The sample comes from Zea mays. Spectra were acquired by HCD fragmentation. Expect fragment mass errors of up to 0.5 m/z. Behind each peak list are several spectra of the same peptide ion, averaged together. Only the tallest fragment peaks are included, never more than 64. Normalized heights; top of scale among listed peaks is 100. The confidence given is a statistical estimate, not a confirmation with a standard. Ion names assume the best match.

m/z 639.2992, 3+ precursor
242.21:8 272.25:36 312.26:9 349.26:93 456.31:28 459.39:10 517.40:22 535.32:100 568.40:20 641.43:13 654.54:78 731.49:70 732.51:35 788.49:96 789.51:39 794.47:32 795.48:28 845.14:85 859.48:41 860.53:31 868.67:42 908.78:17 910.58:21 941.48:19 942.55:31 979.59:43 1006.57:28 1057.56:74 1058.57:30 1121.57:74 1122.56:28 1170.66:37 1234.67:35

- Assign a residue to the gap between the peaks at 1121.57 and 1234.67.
  That is a gap of 113.10, so it matches leucine or isoleucine (L/I) (residue mass 113.08).

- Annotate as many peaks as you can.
  349.26 [y3] | 535.32 [y4] | 731.49 [y6] | 788.49 [y7] | 859.48 [y8] | 1006.57 [y9] | 1121.57 [y10] | 1234.67 [y11] | 845.14 [y14²⁺] | 908.78 [y15²⁺] | 910.58 [b7] | 1057.56 [b8] | 517.40 [y4-H2O or a4] | 732.51 [y6+i] | 789.51 [y7+i] | 1058.57 [b8+i] | 1122.56 [y10+i]

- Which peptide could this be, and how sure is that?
  * VQWMHIDM(+15.99)AGPVWSDK - probable, 95%

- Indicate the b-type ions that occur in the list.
  b7 and b8.

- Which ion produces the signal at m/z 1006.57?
  The ion at m/z 1006.57 is y9, corresponding to the last 9 residues (MAGPVWSDK), charge 1+.

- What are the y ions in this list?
  y3, y4, y6, y7, y8, y9, y10, y11, y14 and y15.